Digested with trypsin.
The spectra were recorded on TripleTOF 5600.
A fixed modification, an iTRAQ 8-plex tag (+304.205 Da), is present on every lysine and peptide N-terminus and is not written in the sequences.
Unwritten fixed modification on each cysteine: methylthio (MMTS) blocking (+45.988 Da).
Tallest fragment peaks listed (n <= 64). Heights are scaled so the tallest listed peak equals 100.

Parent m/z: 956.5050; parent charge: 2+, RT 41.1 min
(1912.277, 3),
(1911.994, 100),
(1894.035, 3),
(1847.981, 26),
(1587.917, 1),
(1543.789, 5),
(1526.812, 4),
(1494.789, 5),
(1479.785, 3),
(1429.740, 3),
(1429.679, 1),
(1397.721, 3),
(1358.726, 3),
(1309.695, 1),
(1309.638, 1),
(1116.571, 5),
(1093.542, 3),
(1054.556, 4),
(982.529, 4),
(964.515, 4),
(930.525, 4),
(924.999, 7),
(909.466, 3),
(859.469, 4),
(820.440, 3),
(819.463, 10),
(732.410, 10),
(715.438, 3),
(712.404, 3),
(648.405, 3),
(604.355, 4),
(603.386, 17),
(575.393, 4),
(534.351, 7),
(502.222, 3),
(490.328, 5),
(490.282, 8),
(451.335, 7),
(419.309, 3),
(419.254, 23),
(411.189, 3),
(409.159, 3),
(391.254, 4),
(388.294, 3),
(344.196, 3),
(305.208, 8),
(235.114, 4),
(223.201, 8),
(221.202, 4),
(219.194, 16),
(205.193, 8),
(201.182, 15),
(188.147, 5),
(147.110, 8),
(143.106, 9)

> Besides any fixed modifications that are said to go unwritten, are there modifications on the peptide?
Yes (oxidation on M10).

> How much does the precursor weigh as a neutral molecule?
1910.995 Da = 2 × (m/z − 1.00728).

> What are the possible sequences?
NALESYAFNM(ox)K - confident

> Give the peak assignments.
a1 (391.254), internal FNM(ox) (409.159), b1 (419.254), a3 (575.393), b3 (603.386), y3-CH4SO (648.405), y3 (712.404), b4 (732.410), b5 (819.463), y4 (859.469), y5 (930.525), b6-H2O (964.515), b6 (982.529), y8 (1309.638), y9-CH4SO (1358.726)

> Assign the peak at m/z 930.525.
m/z 930.525 is assigned as y5, that is, the last 5 residues (AFNMK), charge 1+.

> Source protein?
Heat shock 70 kDa protein 1-like (HSPA1L, P34931), residues 542 to 552; the same sequence is also encoded elsewhere (other genes: 1).

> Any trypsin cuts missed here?
Count: 0.